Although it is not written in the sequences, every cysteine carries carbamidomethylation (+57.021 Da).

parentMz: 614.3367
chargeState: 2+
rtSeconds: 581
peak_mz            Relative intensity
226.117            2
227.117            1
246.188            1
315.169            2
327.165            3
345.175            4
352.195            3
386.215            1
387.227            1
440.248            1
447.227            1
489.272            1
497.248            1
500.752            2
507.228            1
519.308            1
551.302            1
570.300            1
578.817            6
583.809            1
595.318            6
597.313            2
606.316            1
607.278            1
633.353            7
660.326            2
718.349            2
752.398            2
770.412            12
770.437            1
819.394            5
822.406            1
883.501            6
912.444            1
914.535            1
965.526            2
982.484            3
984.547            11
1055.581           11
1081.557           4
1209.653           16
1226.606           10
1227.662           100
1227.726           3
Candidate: ATATIHNTTAVK - 99%
PTMs: none; Bonds covered: 9 of 11; Source protein: Large ribosomal subunit protein bL17 (rplQ, B2UL54); Residues: 66-77; Precursor neutral mass: 1226.659 Da; Termini: one end was not made by the enzyme; Order not fixed by the main ion series: T8-A10
Assigned peaks: 1227.66 [parent] | 770.41 [y7] | 984.55 [y9] | 1055.58 [y10] | 633.35 [y6] | 578.82 [y11++] | 883.50 [y8] | 595.32 [b6] | 345.18 [b4] | 1081.56 [b11] | 327.17 [b4-H2O] | 982.48 [b10] | 352.20 [internal TIH] | 752.40 [y7-H2O] | 226.12 [b3-H2O] | 440.25 [b5-H2O] | 447.23 [b9-H2O++] | 519.31 [y5] | 570.30 [y11-NH3++]

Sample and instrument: organism=Akkermansia muciniphila ATCC BAA-835. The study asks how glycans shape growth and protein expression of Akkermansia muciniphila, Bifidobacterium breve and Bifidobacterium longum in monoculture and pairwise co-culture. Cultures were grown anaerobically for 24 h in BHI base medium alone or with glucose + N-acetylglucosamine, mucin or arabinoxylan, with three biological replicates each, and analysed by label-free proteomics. Experimental condition: strain: ATCC BAA-835; treatment: monoculture; medium: BHI base medium; material: cell pellet; time: 24 h. The proteins underwent trypsin digestion. Run on timsTOF Pro.